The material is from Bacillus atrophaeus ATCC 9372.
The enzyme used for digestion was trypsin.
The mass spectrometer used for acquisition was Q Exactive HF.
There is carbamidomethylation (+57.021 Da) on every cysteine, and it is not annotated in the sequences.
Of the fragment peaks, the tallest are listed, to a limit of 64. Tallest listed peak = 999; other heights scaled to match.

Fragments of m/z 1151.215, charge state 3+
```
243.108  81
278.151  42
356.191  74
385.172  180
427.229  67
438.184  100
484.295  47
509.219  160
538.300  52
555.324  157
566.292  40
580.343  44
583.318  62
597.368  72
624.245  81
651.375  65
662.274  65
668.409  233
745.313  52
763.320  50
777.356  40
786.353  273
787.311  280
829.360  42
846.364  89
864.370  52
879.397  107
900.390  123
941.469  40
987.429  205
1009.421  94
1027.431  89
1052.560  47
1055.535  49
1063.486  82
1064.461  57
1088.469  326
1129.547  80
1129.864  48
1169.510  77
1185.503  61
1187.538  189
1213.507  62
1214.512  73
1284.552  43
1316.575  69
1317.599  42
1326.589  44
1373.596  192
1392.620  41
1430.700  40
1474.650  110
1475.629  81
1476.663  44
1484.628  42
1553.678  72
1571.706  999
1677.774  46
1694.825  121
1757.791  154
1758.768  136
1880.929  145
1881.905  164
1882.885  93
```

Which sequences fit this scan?
- IKNQIAPGTEGGYTTYWPTGEVTSIYDACMK - 0.99

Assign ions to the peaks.
NQ internal = 243.11, y2 = 278.15, NQI internal = 356.19, PGTE internal = 385.17, NQIA internal = 427.23, y3 = 438.18, b4 = 484.30, y4 = 509.22, b5-17 = 580.34, b5 = 597.37, y5 = 624.25, b6-17 = 651.38, b6 = 668.41, y14-18^2 = 777.36, y14^2 = 786.35, y6 = 787.31, y15^2 = 879.40, y7 = 900.39, y8 = 987.43, b10 = 1052.56, y9 = 1088.47, y10-18 = 1169.51, y10 = 1187.54, y11 = 1316.58, y12 = 1373.60, y25^2 = 1392.62, b14 = 1430.70, y13 = 1474.65, y14-18 = 1553.68, y14 = 1571.71, b16 = 1694.83, y15 = 1757.79, b17 = 1880.93

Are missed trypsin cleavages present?
n = 1; after K2.

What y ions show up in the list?
y2, y3, y4, y5, y6, y7, y8, y9, y10, y11, y12, y13, y14, y15 and y25.